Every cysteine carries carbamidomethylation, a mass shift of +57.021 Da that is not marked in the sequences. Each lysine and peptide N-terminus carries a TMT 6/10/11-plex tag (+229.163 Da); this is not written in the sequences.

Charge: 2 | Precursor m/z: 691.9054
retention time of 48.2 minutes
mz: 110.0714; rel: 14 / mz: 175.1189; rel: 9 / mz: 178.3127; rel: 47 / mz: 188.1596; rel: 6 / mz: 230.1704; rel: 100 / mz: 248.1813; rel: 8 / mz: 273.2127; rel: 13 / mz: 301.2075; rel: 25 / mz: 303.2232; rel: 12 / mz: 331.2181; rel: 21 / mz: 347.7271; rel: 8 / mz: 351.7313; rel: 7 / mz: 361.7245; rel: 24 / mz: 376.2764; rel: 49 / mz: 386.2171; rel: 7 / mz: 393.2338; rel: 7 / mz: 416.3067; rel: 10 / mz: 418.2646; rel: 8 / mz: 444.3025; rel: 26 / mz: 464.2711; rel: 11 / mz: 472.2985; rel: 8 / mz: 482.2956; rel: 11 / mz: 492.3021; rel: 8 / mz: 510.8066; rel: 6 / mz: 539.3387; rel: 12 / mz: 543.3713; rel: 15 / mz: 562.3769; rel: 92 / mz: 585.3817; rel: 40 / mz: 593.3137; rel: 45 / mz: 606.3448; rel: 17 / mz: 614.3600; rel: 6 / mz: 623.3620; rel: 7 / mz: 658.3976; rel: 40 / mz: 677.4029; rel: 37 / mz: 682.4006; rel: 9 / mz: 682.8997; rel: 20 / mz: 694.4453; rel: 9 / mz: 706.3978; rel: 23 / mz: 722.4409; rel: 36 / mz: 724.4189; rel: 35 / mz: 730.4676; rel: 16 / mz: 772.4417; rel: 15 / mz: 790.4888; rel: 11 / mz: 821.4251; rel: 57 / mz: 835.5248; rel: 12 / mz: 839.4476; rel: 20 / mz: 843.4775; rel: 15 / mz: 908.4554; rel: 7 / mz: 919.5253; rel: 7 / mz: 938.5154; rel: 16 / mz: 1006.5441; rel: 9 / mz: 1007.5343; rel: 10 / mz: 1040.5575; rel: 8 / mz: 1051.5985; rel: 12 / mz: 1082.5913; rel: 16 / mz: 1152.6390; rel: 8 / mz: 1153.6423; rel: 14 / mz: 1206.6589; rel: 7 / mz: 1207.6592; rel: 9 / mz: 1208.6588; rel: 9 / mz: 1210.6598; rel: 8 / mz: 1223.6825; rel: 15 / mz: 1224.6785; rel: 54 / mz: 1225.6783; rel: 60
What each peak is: intact tag at 230.17, a1+ at 273.21, b1+ at 301.21, y1+ at 376.28, b2+ at 464.27, y3+ at 562.38, b3+ at 593.31, y4+ at 677.40, parent-H2O++ at 682.90, b4+ at 706.40, y5+ at 790.49, b5+ at 821.43, b6+ at 908.46, y6+ at 919.53, b7+ at 1007.53, y7+ at 1082.59
Match: AYELN(deam)SVK
Conf.: 45%
Other contenders: AYEIN(deam)SVK (prob. 45%)
The I/L forms fit the peaks equally well.
Observed mass: 1381.796 Da

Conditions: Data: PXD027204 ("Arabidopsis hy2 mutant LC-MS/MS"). Source organism: Arabidopsis thaliana. Experimental condition: strain: Col-4; material: seedlings; genotype: wild type; medium: half-strength Murashige and Skoog, 1% sucrose, agar; fraction: 5. For digestion, trypsin was used. For these measurements the instrument was Orbitrap Fusion Lumos and fragmentation was done by HCD.